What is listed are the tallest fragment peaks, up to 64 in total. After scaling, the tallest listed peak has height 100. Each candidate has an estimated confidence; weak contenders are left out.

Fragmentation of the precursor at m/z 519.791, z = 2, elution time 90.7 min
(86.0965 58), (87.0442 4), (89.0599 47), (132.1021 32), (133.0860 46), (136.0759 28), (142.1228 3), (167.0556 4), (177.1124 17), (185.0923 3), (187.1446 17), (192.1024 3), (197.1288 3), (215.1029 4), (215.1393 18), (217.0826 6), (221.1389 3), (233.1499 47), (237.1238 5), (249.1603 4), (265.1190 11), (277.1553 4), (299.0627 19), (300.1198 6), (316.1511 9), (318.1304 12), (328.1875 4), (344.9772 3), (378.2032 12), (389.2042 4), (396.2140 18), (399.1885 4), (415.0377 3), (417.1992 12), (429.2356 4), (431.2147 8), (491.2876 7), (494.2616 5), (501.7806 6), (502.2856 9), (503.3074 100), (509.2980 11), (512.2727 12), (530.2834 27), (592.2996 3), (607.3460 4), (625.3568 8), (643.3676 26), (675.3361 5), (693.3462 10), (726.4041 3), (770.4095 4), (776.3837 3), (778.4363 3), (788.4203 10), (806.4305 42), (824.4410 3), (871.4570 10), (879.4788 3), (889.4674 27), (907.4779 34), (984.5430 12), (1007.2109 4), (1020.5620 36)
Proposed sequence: ITTDVLYTI, probability 0.99
Mods: none; Calculated monoisotopic mass: 1037.5645 Da; Intensity explained: 60%; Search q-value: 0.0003; Precursor neutral mass: 1037.567 Da
Peak assignments: 86.0965 [imm L/I] | 132.1021 [y1] | 136.0759 [imm Y] | 187.1446 [a2] | 197.1288 [b2-H2O] | 215.1029 [internal DV] | 215.1393 [b2] | 217.0826 [internal TD] | 233.1499 [y2] | 237.1238 [internal YT-CO] | 249.1603 [internal LY-CO] | 265.1190 [internal YT] | 277.1553 [internal LY] | 300.1198 [internal TTD-H2O] | 316.1511 [internal TDV] | 318.1304 [internal TTD] | 328.1875 [internal DVL] | 378.2032 [y3-H2O] | 396.2140 [y3] | 417.1992 [internal TTDV] | 429.2356 [internal TDVL] | 431.2147 [b4] | 491.2876 [y4-H2O] | 502.2856 [a5] | 509.2980 [y4] | 512.2727 [b5-H2O] | 530.2834 [b5] | 625.3568 [b6-H2O] | 643.3676 [b6] | 778.4363 [a7] | 788.4203 [b7-H2O] | 806.4305 [b7] | 824.4410 [y7] | 879.4788 [a8] | 889.4674 [b8-H2O] | 907.4779 [b8]

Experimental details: Organism: Homo sapiens. The sample: run type: fraction series; strain: SK-N-MC expressing HLA-A*02:01; material: cells; health: Ewing sarcoma; treatment: untreated; extract: HLA class I peptides (bb7.2 immunoprecipitation); fraction: 7. Digestion protocol: none (no protease). Run on Orbitrap Fusion.